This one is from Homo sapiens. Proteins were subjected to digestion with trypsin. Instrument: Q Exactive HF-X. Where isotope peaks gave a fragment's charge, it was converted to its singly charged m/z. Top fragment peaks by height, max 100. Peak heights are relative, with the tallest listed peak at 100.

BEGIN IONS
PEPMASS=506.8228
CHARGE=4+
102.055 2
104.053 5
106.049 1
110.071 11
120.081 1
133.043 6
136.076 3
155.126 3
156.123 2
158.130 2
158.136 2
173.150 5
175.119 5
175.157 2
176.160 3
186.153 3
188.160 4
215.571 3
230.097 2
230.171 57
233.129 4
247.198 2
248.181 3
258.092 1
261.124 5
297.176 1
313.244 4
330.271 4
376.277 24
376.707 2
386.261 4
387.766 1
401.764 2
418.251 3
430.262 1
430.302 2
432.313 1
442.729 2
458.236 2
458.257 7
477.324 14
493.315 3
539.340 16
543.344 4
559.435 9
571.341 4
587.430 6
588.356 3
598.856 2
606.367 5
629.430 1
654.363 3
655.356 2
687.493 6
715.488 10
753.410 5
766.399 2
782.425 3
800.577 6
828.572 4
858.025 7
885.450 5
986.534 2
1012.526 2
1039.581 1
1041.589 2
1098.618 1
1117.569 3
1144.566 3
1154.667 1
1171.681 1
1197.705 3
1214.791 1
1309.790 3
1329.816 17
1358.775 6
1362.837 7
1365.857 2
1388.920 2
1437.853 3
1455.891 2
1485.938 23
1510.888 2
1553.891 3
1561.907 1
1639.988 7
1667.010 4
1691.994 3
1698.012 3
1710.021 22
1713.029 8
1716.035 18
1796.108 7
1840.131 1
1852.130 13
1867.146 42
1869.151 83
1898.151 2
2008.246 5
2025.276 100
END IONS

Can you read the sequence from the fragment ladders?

Precursor at m/z 506.8228 and 4+, hence neutral mass 2023.262 Da.

Series: y; read from: C-terminus; start: water plus a proton (19.018):
y1 376.277: +357.259 = K(+229.16)
y2 539.340: +163.063 = Y
y3 654.363: +115.023 = D
y4 782.425: +128.062 = Q
y 1309.790: +527.365 = a stretch that the mass alone does not identify
y 1437.853: +128.063 = Q
Subtracting the last y ion from MH+: 586.42 = K(+229.16) with the terminal +229.16

b series | from N-terminus | start H+ (1.007):
b1 587.430: +586.423 = K(+229.16) with the terminal +229.16
b2 715.488: +128.058 = Q
b3 828.572: +113.084 = L/I
b 1485.938: +657.366 = a stretch that the mass alone does not identify
Spacing between the final b ion and MH+ minus water: 520.32 = a gap that could be K(+229.16) + Y

Joining the ladders at b 828.572 and y 782.425: 414.28 = a gap that could be G + K(+229.16)

The steps fix [TMT6plex]-K[TMT6plex]QL{414.28}QDYK[TMT6plex], where a mass stands for residues that they leave open. Read L as L or I.

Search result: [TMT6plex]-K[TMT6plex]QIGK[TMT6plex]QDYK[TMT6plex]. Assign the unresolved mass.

- GK[TMT6plex]: calculated 414.279, observed 414.28
Calculated mass 2023.260 Da; observed 2023.262 Da.

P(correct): 99%
Labelled peaks: 230.171 (cleaved tag), 376.277 (y1), 1485.938 (b7), 539.340 (y2), 715.488 (b2), 559.435 (a1), 587.430 (b1), 800.577 (a3), 687.493 (a2), 828.572 (b3), 136.076 (imm(Y)), 782.425 (y4), 654.363 (y3), 1437.853 (y8), 1309.790 (y7), 598.856 (y6^2+)